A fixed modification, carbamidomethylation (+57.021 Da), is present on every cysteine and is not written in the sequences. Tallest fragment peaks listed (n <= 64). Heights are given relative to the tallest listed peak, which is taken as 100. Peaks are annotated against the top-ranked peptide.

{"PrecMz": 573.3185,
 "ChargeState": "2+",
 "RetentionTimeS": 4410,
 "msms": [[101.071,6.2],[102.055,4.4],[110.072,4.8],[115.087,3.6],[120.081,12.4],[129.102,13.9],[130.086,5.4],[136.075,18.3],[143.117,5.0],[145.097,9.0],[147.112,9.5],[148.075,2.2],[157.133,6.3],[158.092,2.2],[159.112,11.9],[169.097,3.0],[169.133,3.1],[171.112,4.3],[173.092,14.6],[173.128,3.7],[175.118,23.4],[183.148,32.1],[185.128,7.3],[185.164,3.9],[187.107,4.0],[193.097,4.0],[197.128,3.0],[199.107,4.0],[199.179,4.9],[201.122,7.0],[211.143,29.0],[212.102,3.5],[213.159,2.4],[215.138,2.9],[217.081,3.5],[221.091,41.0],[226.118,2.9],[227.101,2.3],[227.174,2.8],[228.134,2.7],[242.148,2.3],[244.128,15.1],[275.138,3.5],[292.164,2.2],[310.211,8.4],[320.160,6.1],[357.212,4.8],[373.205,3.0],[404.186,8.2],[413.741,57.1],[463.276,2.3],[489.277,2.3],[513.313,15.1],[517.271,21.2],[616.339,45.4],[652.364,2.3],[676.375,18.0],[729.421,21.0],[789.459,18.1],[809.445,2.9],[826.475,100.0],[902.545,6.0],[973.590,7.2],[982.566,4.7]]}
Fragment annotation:
m/z 175.118: y1
m/z 404.186: y3
m/z 517.271: y4
m/z 616.339: y5
m/z 729.421: y6
m/z 826.475: y7
m/z 413.741: y7 2+
m/z 463.276: y8 2+
m/z 982.566: y9
m/z 221.091: b2
m/z 320.160: b3
m/z 158.092: y1-NH3
m/z 809.445: y7-NH3
m/z 193.097: a2
m/z 292.164: a3
m/z 169.133: internal VP-CO
m/z 183.148: internal PL-CO
m/z 185.164: internal LV-CO
m/z 197.128: internal VP
m/z 211.143: internal PL
m/z 213.159: internal LV
m/z 228.134: internal IN
m/z 310.211: internal VPL
m/z 652.364: internal PLVIND
m/z 136.075: immonium Y
Peptide: YGVPLVINDR - firm
Modifications: none; Calculated mass: 1144.6241 Da; Mass error: -1.4 ppm; Share of listed intensity explained: 63%; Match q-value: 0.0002; Measured neutral mass: 1144.622 Da; Residues whose order the peaks leave open: N8-D9

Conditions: The sample was prepared from Marchantia polymorpha. The sample: run type: fraction series; material: thallus with rhizoids; pooled conditions: Tak-1, Tak-2, Mpfer-1, Mpmri-1; extract: strong cation exchange fractionation; fraction: SCX fraction 8. Digested with trypsin. Acquisition: HCD on Q Exactive Plus.